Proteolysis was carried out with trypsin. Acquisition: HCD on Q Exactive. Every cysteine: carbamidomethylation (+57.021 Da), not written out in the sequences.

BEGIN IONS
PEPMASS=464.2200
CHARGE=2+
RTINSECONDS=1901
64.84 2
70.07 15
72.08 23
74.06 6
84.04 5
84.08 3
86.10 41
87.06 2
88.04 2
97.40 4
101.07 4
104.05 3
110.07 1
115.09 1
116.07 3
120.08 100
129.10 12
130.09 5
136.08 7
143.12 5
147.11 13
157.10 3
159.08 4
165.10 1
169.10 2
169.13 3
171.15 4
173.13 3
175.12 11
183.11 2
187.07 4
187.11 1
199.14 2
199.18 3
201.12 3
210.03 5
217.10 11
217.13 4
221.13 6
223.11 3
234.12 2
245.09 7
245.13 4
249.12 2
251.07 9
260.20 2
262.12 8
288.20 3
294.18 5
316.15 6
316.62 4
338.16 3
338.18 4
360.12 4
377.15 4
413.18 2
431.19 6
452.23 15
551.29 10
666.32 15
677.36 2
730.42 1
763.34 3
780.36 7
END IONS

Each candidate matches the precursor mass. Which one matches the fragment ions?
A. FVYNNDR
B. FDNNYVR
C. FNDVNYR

Option C. The b and y ion matches total 2 for A, 4 for B and 8 for C.

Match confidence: 99%
Matched peaks:
175.12,y1
338.18,y2
452.23,y3
551.29,y4
666.32,y5
780.36,y6
262.12,b2
377.15,b3
763.34,y6-NH3
245.09,b2-NH3
360.12,b3-NH3
234.12,a2
72.08,immonium V
87.06,immonium N
88.04,immonium D
120.08,immonium F
136.08,immonium Y